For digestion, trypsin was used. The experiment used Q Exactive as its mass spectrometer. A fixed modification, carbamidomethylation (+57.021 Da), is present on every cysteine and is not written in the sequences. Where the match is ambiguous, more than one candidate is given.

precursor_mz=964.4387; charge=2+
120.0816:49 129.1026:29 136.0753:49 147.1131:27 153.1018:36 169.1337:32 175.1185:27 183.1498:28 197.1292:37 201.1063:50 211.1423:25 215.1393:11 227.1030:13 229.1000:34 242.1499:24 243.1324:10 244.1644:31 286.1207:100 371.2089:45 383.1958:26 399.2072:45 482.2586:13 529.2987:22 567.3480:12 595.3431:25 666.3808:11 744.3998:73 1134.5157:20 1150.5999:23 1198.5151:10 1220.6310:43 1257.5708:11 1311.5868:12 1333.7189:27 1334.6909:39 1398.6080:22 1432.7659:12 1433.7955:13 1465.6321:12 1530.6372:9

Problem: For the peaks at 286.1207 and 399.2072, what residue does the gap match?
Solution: Peak-to-peak difference 113.0865; matches leucine or isoleucine (L/I), residue mass 113.0841.

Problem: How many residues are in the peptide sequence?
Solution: The peptide has 16 residues.

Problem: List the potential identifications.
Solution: PMGIMSILEEECM[Oxidation]FPK (90%); PMGIMSILEEECMFP[Oxidation]K (5%)
These differ only in where the modification sits.

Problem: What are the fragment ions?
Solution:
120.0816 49 imm F
129.1026 29 y1-H2O
136.0753 49 unknown
147.1131 27 y1
153.1018 36 unknown
169.1337 32 unknown
175.1185 27 unknown
183.1498 28 unknown
197.1292 37 unknown
201.1063 50 a2
211.1423 25 unknown
215.1393 11 unknown
227.1030 13 unknown
229.1000 34 b2
242.1499 24 unknown
243.1324 10 unknown
244.1644 31 y2
286.1207 100 b3
371.2089 45 a4
383.1958 26 unknown
399.2072 45 b4
482.2586 13 unknown
529.2987 22 unknown
567.3480 12 unknown
595.3431 25 unknown
666.3808 11 unknown
744.3998 73 unknown
1134.5157 20 y9-CH4SO
1150.5999 23 unknown
1198.5151 10 y9
1220.6310 43 unknown
1257.5708 11 unknown
1311.5868 12 y10
1333.7189 27 unknown
1334.6909 39 unknown
1398.6080 22 y11
1432.7659 12 unknown
1433.7955 13 unknown
1465.6321 12 unknown
1530.6372 9 unknown

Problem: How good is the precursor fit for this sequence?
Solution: Theoretical m/z = 964.4373, thus error = +1.5 ppm.

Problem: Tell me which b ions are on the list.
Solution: b2, b3 and b4.

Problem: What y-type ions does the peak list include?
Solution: y1, y2, y9, y10 and y11.